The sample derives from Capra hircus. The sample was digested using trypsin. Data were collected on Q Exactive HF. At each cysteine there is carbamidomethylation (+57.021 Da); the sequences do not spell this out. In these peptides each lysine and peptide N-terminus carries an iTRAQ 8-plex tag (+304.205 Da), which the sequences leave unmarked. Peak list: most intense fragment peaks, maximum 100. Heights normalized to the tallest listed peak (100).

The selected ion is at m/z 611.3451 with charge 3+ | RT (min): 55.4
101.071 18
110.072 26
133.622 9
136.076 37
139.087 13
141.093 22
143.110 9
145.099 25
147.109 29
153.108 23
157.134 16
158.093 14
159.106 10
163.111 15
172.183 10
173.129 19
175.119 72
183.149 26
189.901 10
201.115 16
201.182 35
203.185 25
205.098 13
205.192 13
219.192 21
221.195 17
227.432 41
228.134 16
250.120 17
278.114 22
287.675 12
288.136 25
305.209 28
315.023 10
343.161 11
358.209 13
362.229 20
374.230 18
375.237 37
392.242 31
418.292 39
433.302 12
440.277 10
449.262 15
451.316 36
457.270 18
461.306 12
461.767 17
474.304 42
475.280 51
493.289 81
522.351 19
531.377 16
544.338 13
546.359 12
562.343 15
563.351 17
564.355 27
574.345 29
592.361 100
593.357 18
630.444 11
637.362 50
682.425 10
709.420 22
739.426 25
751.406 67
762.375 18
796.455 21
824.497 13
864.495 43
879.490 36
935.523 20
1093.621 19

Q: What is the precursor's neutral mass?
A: Mass (neutral) 1831.013 Da, computed as (m/z − 1.00728) × 3.

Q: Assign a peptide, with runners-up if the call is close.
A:
1) STVFGTALNYVSLR | confident

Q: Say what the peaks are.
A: immonium Y 136.076, y1-NH3 158.093, y1 175.119, int(FG) 205.098, int(LN) 228.134, int(NY-CO) 250.120, int(NY) 278.114, y3-NH3 358.209, y3 375.237, b1 392.242, y4-NH3 457.270, y4 474.304, b2-H2O 475.280, b2 493.289, a3 564.355, b3-H2O 574.345, b3 592.361, y5 637.362, b4 739.426, y6 751.406, b5 796.455, y7 864.495, b6-H2O 879.490, y8 935.523, y10 1093.621

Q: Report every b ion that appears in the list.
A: b1, b2, b3, b4 and b5.

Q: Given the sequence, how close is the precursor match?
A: Error -0.6 ppm vs. calculated m/z 611.3455.

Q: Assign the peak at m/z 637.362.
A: The peak at m/z 637.362 is the ion y5, which here means the last 5 residues (YVSLR), charge 1+.

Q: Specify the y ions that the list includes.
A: y1, y3, y4, y5, y6, y7, y8 and y10.